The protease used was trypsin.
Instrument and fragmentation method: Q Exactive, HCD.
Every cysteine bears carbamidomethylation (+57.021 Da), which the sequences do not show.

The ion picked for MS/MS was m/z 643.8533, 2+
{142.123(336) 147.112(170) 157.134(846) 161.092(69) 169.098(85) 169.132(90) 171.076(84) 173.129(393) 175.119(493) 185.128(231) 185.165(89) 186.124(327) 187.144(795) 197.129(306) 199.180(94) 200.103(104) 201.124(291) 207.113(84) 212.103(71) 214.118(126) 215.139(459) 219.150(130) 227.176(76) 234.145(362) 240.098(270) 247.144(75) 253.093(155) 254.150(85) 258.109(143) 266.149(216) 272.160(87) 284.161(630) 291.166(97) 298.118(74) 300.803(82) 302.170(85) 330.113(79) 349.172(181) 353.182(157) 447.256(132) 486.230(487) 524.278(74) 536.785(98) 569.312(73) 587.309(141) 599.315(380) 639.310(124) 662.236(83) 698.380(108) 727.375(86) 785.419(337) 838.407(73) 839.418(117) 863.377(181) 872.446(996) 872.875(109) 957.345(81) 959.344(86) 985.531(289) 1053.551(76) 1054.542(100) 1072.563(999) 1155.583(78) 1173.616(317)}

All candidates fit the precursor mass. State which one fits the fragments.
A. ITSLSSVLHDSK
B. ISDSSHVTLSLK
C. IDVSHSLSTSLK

ITSLSSVLHDSK, labeled A. Matched fragment ions of the b and y series: 16 for A, 4 for B and 5 for C.

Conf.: 99%
Annotation: 147.112 [y1], 173.129 [internal SL-28], 187.144 [a2], 197.129 [b2-18], 201.124 [internal SL], 215.139 [b2], 234.145 [y2], 253.093 [internal HD], 284.161 [b3-18], 302.170 [b3], 349.172 [y3], 486.230 [y4], 536.785 [y10^2], 587.309 [y11^2], 599.315 [y5], 698.380 [y6], 785.419 [y7], 872.446 [y8], 985.531 [y9], 1053.551 [b10], 1072.563 [y10], 1173.616 [y11]